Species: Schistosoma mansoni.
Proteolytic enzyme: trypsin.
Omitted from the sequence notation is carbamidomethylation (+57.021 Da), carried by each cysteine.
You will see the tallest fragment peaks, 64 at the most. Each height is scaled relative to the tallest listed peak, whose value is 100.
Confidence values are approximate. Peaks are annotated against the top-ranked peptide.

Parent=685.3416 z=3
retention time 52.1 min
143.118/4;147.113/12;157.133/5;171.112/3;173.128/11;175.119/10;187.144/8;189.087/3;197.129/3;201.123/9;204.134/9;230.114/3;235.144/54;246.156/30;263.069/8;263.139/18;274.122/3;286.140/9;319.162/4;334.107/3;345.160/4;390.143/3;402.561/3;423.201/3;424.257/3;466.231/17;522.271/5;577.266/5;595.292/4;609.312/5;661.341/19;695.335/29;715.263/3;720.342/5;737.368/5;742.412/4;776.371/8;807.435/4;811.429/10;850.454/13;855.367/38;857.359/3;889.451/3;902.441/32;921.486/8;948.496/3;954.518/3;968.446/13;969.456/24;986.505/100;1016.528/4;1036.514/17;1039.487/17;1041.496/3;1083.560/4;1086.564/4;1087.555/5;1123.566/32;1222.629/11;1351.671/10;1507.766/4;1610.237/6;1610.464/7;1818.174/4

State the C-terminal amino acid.
Lysine, i.e. K.

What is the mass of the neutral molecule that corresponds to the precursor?
It comes to 2053.003 Da, via (m/z − 1.00728) × 3.

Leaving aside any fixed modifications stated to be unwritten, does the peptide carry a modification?
Modifications to report: none.

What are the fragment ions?
y_1+ 147.113
y_2+ 204.134
y_3+ 319.162
int ACL 345.160
int CTQ 390.143
y_4+ 466.231
y_5-NH3+ 577.266
y_6+ 695.335
b_7+ 742.412
y_7+ 855.367
b_8+ 902.441
y_8+ 968.446
y_9+ 1039.487
b_10+ 1086.564

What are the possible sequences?
LKLNSDACLALCTQFDGK (confident)

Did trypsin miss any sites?
1, namely after K2.